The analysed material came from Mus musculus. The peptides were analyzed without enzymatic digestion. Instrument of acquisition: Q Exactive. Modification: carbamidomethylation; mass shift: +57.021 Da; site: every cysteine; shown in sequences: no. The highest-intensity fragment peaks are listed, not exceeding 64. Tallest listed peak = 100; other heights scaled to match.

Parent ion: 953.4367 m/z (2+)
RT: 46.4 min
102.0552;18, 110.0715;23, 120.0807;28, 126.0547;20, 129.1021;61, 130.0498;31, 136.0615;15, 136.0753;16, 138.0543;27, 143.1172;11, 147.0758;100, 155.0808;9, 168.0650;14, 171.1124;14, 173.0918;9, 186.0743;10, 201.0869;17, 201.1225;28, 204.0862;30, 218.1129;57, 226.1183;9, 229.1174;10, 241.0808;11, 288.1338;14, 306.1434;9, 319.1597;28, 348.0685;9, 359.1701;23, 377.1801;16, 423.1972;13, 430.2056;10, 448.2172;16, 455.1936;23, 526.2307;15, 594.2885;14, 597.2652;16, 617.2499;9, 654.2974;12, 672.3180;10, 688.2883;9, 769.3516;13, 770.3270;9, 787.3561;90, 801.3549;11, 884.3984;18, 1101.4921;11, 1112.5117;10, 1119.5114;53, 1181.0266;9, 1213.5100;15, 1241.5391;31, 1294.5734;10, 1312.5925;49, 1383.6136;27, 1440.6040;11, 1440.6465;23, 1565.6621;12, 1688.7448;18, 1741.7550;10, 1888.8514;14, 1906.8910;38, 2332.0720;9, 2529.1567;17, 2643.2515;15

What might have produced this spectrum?
VAGDSKNDPPMEAAGFTAQ (0.99)

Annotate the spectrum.
immonium E (102.0552) | immonium F (120.0807) | y1-NH3 (130.0498) | a2 (143.1172) | y1 (147.0758) | TA-H2O internal (155.0808) | b2 (171.1124) | TA internal (173.0918) | y2-NH3 (201.0869) | y2 (218.1129) | GFT-H2O internal (288.1338) | GFT internal (306.1434) | y3 (319.1597) | AGFT internal (377.1801) | y4-H2O (448.2172) | PPME internal (455.1936) | PPMEA internal (526.2307) | y6 (594.2885) | PPMEAA internal (597.2652) | b7 (672.3180) | b8-H2O (769.3516) | b8-NH3 (770.3270) | b8 (787.3561) | b9 (884.3984) | y11-H2O (1101.4921) | b11 (1112.5117) | y11 (1119.5114) | b12 (1241.5391) | b13-H2O (1294.5734) | b13 (1312.5925) | b14 (1383.6136) | b15 (1440.6465) | b17 (1688.7448) | b18-H2O (1741.7550)